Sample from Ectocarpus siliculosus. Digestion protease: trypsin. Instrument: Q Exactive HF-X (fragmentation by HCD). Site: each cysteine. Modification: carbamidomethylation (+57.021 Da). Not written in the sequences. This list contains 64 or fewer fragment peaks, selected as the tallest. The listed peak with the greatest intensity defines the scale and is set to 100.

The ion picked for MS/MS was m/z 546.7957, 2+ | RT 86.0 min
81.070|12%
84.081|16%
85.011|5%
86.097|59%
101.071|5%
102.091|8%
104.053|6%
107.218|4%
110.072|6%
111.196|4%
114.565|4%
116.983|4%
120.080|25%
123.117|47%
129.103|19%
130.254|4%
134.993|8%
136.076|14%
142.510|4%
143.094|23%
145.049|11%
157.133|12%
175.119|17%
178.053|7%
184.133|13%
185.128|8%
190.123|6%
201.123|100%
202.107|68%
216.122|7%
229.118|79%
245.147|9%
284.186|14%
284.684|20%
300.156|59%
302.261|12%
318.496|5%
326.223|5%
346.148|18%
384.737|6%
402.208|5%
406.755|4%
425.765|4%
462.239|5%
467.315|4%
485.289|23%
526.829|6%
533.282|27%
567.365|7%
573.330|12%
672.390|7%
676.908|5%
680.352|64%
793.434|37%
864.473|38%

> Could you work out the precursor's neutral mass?
1091.577 Da, which is the difference m/z − 1.00728 multiplied by 2.

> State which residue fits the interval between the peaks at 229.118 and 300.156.
A gap of 71.038 fits alanine (A), residue mass 71.037.

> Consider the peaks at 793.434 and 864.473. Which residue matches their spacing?
The residue mass of alanine (A) is 71.037, which matches the gap of 71.039.

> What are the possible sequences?
DLALFATWR [high]

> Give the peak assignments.
86.097 (imm(L/I)), 120.080 (imm(F)), 157.133 (int(LA-CO)), 175.119 (y1+), 185.128 (int(LA)), 201.123 (a2+), 229.118 (b2+), 300.156 (b3+), 533.282 (y4+), 680.352 (y5+), 793.434 (y6+), 864.473 (y7+)

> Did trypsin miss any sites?
There are none.